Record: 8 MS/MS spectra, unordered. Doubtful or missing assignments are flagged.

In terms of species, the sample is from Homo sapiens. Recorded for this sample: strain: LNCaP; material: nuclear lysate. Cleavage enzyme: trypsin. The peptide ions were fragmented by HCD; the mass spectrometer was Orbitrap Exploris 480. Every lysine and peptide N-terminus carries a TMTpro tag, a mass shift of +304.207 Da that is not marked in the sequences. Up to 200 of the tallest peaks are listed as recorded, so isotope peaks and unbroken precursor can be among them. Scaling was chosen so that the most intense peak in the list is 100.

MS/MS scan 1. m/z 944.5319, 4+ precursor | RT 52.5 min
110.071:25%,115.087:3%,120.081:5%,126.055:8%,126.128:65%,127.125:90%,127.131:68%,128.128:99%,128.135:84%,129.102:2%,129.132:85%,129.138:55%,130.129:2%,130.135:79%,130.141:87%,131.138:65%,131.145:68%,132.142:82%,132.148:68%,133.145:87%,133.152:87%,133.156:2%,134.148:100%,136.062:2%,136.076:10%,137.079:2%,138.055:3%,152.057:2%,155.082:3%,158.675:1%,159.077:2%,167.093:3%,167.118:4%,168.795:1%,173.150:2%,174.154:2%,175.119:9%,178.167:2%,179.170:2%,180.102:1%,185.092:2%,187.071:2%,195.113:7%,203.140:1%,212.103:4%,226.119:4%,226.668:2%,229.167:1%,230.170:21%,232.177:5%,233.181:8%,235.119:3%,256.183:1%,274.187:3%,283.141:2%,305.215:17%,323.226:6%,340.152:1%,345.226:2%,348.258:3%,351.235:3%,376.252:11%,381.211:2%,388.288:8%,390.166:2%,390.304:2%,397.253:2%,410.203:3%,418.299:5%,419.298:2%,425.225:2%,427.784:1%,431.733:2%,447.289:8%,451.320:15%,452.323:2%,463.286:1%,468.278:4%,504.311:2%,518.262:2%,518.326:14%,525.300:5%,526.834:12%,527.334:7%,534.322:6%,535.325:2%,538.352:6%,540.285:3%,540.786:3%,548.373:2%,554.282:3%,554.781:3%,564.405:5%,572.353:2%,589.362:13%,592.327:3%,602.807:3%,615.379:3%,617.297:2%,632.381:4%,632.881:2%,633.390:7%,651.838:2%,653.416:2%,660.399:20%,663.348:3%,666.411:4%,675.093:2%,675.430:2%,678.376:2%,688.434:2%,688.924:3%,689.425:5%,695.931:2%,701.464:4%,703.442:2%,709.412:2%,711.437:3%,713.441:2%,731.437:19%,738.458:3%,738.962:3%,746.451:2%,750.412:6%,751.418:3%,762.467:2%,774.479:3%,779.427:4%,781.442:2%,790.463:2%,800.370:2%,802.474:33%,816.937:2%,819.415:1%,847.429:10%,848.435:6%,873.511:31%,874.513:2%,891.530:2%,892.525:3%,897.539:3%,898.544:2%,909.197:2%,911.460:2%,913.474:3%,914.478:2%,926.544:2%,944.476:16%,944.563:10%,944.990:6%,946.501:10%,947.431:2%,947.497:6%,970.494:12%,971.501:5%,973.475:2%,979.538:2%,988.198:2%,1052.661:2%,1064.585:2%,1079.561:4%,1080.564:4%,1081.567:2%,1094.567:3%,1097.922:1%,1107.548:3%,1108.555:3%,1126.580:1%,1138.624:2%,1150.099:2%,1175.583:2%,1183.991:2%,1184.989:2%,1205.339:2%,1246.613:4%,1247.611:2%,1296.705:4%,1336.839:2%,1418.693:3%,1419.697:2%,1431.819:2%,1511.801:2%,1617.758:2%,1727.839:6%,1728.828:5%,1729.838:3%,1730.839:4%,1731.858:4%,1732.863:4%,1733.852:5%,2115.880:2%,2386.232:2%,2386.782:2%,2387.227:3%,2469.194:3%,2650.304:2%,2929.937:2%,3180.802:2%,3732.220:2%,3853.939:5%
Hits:
1) LSKDPNIVIAKM[Oxidation]DATANDVPSPYEVR as its M+3 isotope	firm
Bond coverage: 12 of 25; Order not fixed by the main ion series: S2-D4, P5-N6, I9-D13, A14-T15, A16-D18, P20-S21, P22-E24
Matched peaks:
ion	m/z
y1	175.119
y2	274.187
y5	663.348
y7	847.429
y8	946.501
y11	1246.613
y13	1418.693
b1	418.299
b4	1052.661
b4^2	526.834
b6^2	632.381
b7^2	688.924
b8^2	738.458
b4-17^2	518.326
a1	390.304
Imm-Y	136.076
intact tag	305.215
reporter	126.128
reporter	127.125
reporter	127.131
reporter	128.128
reporter	128.135
reporter	129.132
reporter	129.138
reporter	130.129
reporter	130.135
reporter	130.141
reporter	131.138
reporter	131.145
reporter	132.142
reporter	132.148
reporter	133.145
reporter	133.152
reporter	133.156
reporter	134.148
Imm-Y iso1	137.079
b1 iso1	419.298
b4^2 iso1	527.334
b6^2 iso1	632.881
b7^2 iso1	689.425
b8^2 iso1	738.962
y7 iso1	848.435
y8 iso1	947.497
y11 iso1	1247.611
y13 iso1	1419.697

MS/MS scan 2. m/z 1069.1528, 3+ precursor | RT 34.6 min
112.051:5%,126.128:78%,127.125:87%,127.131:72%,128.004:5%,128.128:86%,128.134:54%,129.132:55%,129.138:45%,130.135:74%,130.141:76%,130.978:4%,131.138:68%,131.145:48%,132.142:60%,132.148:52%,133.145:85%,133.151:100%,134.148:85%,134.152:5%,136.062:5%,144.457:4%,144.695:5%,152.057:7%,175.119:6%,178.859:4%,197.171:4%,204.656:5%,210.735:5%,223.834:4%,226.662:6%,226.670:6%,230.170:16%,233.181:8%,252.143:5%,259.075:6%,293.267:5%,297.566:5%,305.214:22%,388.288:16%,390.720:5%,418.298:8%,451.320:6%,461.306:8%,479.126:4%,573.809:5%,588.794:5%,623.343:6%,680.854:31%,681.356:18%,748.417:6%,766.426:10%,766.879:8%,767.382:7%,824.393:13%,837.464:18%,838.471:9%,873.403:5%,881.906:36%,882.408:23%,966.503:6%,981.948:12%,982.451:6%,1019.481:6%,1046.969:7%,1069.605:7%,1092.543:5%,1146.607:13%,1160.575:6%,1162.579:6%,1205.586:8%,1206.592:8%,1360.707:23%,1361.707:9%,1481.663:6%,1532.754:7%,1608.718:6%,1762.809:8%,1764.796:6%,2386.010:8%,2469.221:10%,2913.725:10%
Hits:
1) LERENAEVDGDDDAEEM[Oxidation]EAKAED as its M+1 isotope	firm
Bond coverage: 11 of 22; Order not fixed by the main ion series: E2-E7, G10-D11, A14-E15, E16-M17, K20-D23
Matched peaks:
ion	m/z
y4	766.426
y5	837.464
y6	966.503
b1	418.298
b7	1146.607
b7^2	573.809
b8^2	623.343
b9	1360.707
b9^2	680.854
b11	1532.754
b11^2	766.879
b12^2	824.393
b13	1762.809
b13^2	881.906
b15^2	981.948
y4-18	748.417
y12-64	1608.718
b13-17^2	873.403
intact tag	305.214
reporter	126.128
reporter	127.125
reporter	127.131
reporter	128.128
reporter	128.134
reporter	129.132
reporter	129.138
reporter	130.135
reporter	130.141
reporter	131.138
reporter	131.145
reporter	132.142
reporter	132.148
reporter	133.145
reporter	133.151
reporter	134.148
reporter	134.152
b9^2 iso1	681.356
b11^2 iso1	767.382
y5 iso1	838.471
b13^2 iso1	882.408
b15^2 iso1	982.451
b9 iso1	1361.707

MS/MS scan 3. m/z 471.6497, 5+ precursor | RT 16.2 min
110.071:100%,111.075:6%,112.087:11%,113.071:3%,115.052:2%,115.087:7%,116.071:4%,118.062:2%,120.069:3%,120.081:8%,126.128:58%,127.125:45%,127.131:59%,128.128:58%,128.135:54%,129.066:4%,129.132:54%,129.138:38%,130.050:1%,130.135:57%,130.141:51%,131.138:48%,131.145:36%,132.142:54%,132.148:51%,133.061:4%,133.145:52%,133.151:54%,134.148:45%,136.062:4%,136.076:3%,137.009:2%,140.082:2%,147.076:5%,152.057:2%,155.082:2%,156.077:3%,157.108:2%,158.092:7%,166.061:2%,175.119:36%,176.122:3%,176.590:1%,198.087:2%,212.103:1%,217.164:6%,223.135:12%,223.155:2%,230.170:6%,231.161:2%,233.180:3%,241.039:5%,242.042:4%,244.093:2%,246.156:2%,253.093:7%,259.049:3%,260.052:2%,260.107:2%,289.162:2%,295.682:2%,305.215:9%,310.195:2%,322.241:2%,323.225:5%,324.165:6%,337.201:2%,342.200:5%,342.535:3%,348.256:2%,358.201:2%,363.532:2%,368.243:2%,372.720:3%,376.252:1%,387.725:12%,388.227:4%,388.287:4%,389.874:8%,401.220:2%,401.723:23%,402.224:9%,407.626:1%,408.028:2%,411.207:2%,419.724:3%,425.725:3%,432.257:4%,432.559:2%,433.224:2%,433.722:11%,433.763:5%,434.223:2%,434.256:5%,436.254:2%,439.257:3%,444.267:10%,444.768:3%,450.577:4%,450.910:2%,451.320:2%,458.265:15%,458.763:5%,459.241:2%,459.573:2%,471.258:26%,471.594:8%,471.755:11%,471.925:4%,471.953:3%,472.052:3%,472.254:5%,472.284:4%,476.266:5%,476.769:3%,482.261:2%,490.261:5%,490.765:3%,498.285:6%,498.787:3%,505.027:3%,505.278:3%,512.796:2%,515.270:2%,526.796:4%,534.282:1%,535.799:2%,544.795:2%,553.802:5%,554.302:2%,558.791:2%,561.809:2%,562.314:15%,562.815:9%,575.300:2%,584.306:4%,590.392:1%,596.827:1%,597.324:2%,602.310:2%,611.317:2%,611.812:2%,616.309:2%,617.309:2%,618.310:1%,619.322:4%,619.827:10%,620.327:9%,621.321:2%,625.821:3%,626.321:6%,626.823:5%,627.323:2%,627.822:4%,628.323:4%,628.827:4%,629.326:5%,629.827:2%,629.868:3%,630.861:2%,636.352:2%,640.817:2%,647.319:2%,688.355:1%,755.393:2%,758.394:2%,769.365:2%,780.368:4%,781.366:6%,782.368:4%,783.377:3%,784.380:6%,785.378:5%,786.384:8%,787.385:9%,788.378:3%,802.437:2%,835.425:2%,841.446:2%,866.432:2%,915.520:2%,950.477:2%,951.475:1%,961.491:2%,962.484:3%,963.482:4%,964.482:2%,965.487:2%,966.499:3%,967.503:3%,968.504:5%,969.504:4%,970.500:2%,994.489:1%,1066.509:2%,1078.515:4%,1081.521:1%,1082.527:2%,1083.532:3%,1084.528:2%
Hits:
1) RM[Oxidation]EELHN[Deamidated]QEMQKR	good
Bond coverage: 9 of 12; Order not fixed by the main ion series: M2-E4, Q11-K12
Matched peaks:
ion	m/z
y1	175.119
y3^2	368.243
y4^2	433.763
y5^2	498.285
y6^2	562.314
y7^2	619.827
y8^2	688.355
y8^3	459.241
b1^2	231.161
b4	866.432
b4^2	433.722
b5^2	490.261
b6^2	558.791
b7^2	616.309
b7^3	411.207
y1-18	157.108
y1-17	158.092
y2-17	590.392
y6-17^2	553.802
y7-17^2	611.317
b4-64	802.437
b5-64	915.520
Imm-H	110.071
Imm-R-17	112.087
intact tag	305.215
reporter	126.128
reporter	127.125
reporter	127.131
reporter	128.128
reporter	128.135
reporter	129.132
reporter	129.138
reporter	130.135
reporter	130.141
reporter	131.138
reporter	131.145
reporter	132.142
reporter	132.148
reporter	133.145
reporter	133.151
reporter	134.148
Imm-H iso1	111.075
y1 iso1	176.122
b4^2 iso1	434.223
y8^3 iso1	459.573
b5^2 iso1	490.765
y5^2 iso1	498.787
y6-17^2 iso1	554.302
y6^2 iso1	562.815
y7^2 iso1	620.327

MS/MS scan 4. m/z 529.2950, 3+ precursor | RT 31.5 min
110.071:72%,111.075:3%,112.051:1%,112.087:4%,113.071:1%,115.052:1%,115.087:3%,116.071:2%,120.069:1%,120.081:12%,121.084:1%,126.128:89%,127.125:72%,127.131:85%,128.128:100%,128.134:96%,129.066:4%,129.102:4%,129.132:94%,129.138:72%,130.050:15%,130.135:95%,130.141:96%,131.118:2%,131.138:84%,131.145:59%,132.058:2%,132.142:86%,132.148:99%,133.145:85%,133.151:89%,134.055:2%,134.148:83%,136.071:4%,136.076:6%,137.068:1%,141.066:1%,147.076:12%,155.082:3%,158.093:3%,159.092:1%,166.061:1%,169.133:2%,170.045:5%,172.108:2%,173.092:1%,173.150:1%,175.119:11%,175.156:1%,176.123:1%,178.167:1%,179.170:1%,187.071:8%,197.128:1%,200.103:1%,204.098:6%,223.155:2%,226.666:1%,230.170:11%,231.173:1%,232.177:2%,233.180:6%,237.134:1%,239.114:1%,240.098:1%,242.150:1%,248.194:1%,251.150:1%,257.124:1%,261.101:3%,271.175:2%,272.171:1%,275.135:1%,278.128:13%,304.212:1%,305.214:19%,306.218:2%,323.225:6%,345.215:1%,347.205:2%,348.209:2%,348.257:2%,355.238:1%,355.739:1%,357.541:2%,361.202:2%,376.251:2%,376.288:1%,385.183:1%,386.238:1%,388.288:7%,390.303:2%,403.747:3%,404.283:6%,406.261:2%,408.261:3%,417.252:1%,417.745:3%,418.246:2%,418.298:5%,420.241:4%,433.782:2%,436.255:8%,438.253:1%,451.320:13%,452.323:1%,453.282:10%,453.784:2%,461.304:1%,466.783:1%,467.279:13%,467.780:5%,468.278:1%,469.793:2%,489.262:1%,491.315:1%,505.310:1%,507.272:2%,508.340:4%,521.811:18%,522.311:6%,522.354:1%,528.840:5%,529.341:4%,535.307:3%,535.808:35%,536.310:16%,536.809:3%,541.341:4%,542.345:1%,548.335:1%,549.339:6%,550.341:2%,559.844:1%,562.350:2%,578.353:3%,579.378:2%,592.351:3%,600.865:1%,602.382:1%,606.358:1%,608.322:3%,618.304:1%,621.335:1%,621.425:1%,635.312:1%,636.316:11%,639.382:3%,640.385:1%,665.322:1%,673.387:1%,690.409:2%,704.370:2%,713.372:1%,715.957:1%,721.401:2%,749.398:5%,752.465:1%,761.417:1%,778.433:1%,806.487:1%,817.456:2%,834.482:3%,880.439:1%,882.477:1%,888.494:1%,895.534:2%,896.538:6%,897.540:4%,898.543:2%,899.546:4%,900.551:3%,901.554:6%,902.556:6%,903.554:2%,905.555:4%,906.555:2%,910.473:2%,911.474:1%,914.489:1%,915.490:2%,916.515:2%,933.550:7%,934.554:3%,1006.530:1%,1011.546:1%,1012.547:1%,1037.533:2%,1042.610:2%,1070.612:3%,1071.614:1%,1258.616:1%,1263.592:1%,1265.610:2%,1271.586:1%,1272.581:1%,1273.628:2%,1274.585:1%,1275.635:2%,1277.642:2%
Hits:
1) MREIVHIQAGQ	tentative
2) MREIVHLQAGQ	tentative
Matched peaks for the leading candidate:
ion	m/z
y1	147.076
y2	204.098
y3	275.135
b1	436.255
b2	592.351
b3	721.401
b3^2	361.202
b4	834.482
b4^2	417.745
b5	933.550
b5^2	467.279
b6	1070.612
b6^2	535.808
y1-18	129.066
y2-17	187.071
y3-18	257.124
y4-18	385.183
y6-17	636.316
b3-17	704.370
b4-17	817.456
b5-17	916.515
a1	408.261
a4	806.487
a5	905.555
a6	1042.610
Imm-H	110.071
Imm-R-17	112.087
intact tag	305.214
reporter	126.128
reporter	127.125
reporter	127.131
reporter	128.128
reporter	128.134
reporter	129.132
reporter	129.138
reporter	130.135
reporter	130.141
reporter	131.138
reporter	131.145
reporter	132.142
reporter	132.148
reporter	133.145
reporter	133.151
reporter	134.148
Imm-H iso1	111.075
intact tag iso1	306.218
b4^2 iso1	418.246
b5^2 iso1	467.780
b5^2 iso2	468.278
b6^2 iso1	536.310
b6^2 iso2	536.809
a5 iso1	906.555
b5 iso1	934.554
b6 iso1	1071.614

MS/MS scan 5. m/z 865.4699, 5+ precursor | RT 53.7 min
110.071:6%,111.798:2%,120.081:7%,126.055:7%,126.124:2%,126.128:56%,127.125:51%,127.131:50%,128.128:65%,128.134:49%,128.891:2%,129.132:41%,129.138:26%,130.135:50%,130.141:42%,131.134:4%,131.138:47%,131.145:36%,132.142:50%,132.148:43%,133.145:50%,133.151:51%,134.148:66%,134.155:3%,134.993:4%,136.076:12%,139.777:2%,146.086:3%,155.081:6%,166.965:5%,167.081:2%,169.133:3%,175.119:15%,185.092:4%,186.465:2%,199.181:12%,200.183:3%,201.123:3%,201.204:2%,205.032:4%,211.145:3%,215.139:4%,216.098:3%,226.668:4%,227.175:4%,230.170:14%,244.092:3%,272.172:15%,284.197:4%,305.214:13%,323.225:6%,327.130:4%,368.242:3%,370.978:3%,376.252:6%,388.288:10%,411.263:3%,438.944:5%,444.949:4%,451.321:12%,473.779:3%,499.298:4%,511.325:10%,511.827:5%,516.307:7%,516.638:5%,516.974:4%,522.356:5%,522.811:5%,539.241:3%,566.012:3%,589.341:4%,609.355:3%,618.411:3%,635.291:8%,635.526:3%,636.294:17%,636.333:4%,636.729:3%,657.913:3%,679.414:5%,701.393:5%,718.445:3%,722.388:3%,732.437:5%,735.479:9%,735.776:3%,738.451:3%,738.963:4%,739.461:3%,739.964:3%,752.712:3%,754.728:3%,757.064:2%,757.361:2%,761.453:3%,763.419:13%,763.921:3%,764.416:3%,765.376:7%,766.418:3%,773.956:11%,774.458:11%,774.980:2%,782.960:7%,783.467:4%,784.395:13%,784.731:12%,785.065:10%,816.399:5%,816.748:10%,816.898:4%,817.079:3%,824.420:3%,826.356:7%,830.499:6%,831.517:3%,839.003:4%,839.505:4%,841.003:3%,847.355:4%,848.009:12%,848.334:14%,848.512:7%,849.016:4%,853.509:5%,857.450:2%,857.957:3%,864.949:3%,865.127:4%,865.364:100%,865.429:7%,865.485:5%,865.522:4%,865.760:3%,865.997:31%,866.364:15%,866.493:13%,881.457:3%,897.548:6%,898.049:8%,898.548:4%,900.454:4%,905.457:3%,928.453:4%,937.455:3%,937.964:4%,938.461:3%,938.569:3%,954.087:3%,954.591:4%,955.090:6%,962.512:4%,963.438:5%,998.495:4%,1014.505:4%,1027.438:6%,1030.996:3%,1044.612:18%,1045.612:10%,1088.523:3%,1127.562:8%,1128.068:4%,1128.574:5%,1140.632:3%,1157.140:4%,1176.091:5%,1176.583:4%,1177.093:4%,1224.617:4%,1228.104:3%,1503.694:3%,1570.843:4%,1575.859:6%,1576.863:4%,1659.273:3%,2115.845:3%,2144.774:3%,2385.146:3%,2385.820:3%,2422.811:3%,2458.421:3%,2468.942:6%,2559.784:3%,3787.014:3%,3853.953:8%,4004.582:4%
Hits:
1) AMEEM[Oxidation]N[Deamidated]GKDLEGENIEIVFAKPPDQKR as its M+1 isotope	good
Bond coverage: 14 of 26; Order not fixed by the main ion series: M2-E3, M5-N6, G7-D9, L10-E11, G12-I15, F19-A20, P22-D24, Q25-K26
Matched peaks:
ion	m/z
y1	175.119
y3	735.479
y3^2	368.242
y6	1044.612
y6^2	522.811
y7^2	738.963
y9^2	848.009
y10^2	897.548
y11^2	954.087
y12^3	679.414
b1	376.252
b3	636.333
b4	765.376
b6	1027.438
b9^2	816.399
b11^2	937.455
y9-18^2	839.003
y9-17^2	839.505
b6-64	963.438
b11-18^2	928.453
int GKDL	718.445
Imm-F	120.081
intact tag	305.214
reporter	126.124
reporter	126.128
reporter	127.125
reporter	127.131
reporter	128.128
reporter	128.134
reporter	129.132
reporter	129.138
reporter	130.135
reporter	130.141
reporter	131.134
reporter	131.138
reporter	131.145
reporter	132.142
reporter	132.148
reporter	133.145
reporter	133.151
reporter	134.148
reporter	134.155
y7^2 iso1	739.461
y7^2 iso2	739.964
b9^2 iso1	816.898
y9^2 iso1	848.512
y9^2 iso2	849.016
y10^2 iso1	898.049
y10^2 iso2	898.548
b11^2 iso1	937.964
b11^2 iso2	938.461
y11^2 iso1	954.591
y11^2 iso2	955.090
y6 iso1	1045.612

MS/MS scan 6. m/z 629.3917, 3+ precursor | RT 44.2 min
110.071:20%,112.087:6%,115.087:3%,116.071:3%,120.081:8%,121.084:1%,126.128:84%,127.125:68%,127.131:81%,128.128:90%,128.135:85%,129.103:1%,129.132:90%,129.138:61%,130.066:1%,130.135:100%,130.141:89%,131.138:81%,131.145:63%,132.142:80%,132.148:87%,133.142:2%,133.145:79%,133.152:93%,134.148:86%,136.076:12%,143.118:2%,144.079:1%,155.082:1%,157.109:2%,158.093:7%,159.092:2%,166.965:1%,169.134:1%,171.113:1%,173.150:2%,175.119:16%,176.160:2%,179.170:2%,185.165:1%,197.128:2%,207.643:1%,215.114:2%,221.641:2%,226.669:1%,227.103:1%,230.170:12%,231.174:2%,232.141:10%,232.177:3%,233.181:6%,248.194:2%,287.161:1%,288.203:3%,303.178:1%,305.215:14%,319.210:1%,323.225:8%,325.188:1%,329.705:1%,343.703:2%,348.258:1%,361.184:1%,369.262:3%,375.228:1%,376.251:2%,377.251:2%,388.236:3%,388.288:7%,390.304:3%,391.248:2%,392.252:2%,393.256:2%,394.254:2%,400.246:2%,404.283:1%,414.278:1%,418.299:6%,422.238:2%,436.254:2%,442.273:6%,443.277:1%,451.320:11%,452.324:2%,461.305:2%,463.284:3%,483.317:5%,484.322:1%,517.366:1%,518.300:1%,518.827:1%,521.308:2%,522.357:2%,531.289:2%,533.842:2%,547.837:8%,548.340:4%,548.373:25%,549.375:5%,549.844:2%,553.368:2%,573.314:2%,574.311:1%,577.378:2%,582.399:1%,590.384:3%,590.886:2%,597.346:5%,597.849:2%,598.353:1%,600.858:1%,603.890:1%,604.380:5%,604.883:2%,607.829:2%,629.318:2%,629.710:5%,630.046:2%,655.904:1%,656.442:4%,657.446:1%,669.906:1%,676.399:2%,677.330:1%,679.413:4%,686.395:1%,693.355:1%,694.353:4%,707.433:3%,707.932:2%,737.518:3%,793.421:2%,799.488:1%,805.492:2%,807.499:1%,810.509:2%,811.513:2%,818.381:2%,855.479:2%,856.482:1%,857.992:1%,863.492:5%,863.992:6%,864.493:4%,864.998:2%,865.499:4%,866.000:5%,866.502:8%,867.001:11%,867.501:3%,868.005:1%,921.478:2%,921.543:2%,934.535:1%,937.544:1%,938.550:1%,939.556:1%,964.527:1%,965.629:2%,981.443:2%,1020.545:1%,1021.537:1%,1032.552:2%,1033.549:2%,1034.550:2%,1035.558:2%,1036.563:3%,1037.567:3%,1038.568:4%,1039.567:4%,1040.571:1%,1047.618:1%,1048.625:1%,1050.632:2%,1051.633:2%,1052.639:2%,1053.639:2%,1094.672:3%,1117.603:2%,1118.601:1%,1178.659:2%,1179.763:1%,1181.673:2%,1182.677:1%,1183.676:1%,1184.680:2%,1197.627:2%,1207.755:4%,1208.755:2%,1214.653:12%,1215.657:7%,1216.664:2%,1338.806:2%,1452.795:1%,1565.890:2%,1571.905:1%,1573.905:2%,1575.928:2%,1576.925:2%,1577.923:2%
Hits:
1) KIN[Deamidated]ELMPK	firm
Bond coverage: 7 of 7; Order not fixed by the main ion series: none
Matched peaks:
ion	m/z
y1	451.320
y2	548.373
y3	679.413
y5	921.543
y6	1036.563
b1	737.518
b1^2	369.262
b3	965.629
b3^2	483.317
b4	1094.672
b4^2	547.837
b5	1207.755
b5^2	604.380
b6	1338.806
b6^2	669.906
y4-17^2	388.236
a5	1179.763
intact tag	305.215
reporter	126.128
reporter	127.125
reporter	127.131
reporter	128.128
reporter	128.135
reporter	129.132
reporter	129.138
reporter	130.135
reporter	130.141
reporter	131.138
reporter	131.145
reporter	132.142
reporter	132.148
reporter	133.142
reporter	133.145
reporter	133.152
reporter	134.148
y1 iso1	452.324
b4^2 iso1	548.340
y2 iso1	549.375
b5^2 iso1	604.883
y6 iso1	1037.567
b5 iso1	1208.755

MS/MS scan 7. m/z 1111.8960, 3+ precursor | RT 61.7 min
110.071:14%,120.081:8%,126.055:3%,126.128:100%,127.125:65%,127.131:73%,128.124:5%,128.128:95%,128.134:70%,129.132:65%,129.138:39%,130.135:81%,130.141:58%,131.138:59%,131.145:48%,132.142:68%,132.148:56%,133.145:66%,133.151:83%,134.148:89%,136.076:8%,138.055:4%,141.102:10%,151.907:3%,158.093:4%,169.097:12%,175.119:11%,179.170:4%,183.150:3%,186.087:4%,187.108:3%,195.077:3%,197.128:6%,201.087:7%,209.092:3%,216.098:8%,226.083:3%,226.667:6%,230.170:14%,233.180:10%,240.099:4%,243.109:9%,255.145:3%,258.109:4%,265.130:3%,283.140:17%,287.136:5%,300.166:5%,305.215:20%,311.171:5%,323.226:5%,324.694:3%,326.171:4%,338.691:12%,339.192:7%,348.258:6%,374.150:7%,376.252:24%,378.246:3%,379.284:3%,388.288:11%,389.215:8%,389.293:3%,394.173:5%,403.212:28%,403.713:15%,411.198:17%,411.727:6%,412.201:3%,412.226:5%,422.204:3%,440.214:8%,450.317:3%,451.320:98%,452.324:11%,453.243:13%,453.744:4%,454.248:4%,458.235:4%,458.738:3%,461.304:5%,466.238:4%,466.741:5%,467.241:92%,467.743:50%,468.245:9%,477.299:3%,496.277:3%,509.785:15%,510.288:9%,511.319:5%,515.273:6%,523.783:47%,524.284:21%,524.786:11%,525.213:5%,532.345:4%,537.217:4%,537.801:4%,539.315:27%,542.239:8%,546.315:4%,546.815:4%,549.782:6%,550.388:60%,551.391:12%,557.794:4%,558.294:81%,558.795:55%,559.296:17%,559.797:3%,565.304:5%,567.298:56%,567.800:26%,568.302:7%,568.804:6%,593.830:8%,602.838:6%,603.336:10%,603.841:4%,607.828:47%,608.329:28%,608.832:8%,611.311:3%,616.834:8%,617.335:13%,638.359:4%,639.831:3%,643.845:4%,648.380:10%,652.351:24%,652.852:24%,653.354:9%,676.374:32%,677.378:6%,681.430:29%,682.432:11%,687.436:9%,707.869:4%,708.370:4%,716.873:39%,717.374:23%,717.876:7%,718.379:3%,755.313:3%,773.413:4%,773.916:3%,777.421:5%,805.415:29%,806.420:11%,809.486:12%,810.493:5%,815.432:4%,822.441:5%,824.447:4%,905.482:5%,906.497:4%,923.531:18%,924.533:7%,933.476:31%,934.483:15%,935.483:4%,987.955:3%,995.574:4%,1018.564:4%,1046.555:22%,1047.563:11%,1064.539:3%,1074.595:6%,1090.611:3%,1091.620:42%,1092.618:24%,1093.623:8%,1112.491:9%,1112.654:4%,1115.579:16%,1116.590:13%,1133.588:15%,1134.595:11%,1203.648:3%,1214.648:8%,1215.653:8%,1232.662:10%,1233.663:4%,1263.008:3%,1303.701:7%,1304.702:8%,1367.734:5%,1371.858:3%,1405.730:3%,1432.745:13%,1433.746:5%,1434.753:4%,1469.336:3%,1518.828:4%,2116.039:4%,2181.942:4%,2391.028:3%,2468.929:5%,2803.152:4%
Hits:
1) AYHEQLTVAEITNACFEP[Oxidation]ANQMVK as its M+2 isotope	fair
Matched peaks:
ion	m/z
y1	451.320
y2	550.388
y3	681.430
y4	809.486
y5	923.531
b1	376.252
b2	539.315
b3	676.374
b3^2	338.691
b4	805.415
b4^2	403.212
b5	933.476
b5^2	467.241
b6	1046.555
b6^2	523.783
y5-17	906.497
b5-18^2	458.235
b6-17^2	515.273
b7-18^2	565.304
b12-17^2	822.441
a1	348.258
a2	511.319
a3	648.380
a4	777.421
a5	905.482
a6	1018.564
int NA-28	158.093
int NA	186.087
int AE	201.087
int TN	216.098
int EQ-18	240.099
int NQ	243.109
int EQ	258.109
int TNA	287.136
int NQM	374.150
Imm-H	110.071
Imm-F	120.081
Imm-Y	136.076
intact tag	305.215
reporter	126.128
reporter	127.125
reporter	127.131
reporter	128.124
reporter	128.128
reporter	128.134
reporter	129.132
reporter	129.138
reporter	130.135
reporter	130.141
reporter	131.138
reporter	131.145
reporter	132.142
reporter	132.148
reporter	133.145
reporter	133.151
reporter	134.148
b3^2 iso1	339.192
b4^2 iso1	403.713
y1 iso1	452.324
b5-18^2 iso1	458.738
b5^2 iso1	467.743
b5^2 iso2	468.245
b6^2 iso1	524.284
b6^2 iso2	524.786
y2 iso1	551.391
b3 iso1	677.378
y3 iso1	682.432
b4 iso1	806.420
y4 iso1	810.493
y5 iso1	924.533
b5 iso1	934.483
b5 iso2	935.483
b6 iso1	1047.563

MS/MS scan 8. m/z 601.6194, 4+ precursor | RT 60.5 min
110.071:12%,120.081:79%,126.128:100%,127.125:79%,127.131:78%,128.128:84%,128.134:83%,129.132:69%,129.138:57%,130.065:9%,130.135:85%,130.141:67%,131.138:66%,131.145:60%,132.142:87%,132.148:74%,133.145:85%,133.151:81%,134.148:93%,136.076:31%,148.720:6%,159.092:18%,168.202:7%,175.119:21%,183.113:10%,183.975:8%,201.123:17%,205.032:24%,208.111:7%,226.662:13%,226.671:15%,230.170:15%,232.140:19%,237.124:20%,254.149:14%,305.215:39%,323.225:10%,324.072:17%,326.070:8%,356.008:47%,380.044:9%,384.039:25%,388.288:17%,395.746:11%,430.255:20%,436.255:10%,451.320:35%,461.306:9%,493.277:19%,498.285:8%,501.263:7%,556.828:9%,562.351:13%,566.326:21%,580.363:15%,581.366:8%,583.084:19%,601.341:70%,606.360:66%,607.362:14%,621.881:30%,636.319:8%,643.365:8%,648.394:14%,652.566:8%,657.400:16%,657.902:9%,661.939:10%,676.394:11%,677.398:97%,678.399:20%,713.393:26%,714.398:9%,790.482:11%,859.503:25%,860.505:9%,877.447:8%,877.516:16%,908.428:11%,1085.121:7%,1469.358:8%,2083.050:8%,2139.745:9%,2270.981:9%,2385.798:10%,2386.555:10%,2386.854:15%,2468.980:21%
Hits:
1) MGLAISLVATEKEK as its M+1 isotope	firm
Bond coverage: 10 of 13; Order not fixed by the main ion series: L7-V8, T10-K12
Matched peaks:
ion	m/z
y1	451.320
y2	580.363
y5^2	621.881
y6^2	657.400
b1	436.255
b2	493.277
b3	606.360
b4	677.398
b5	790.482
b6	877.516
y2-18	562.351
y6-18^2	648.394
b6-18	859.503
intact tag	305.215
reporter	126.128
reporter	127.125
reporter	127.131
reporter	128.128
reporter	128.134
reporter	129.132
reporter	129.138
reporter	130.135
reporter	130.141
reporter	131.138
reporter	131.145
reporter	132.142
reporter	132.148
reporter	133.145
reporter	133.151
reporter	134.148
y2 iso1	581.366
b3 iso1	607.362
y6^2 iso1	657.902
b4 iso1	678.399
b6-18 iso1	860.505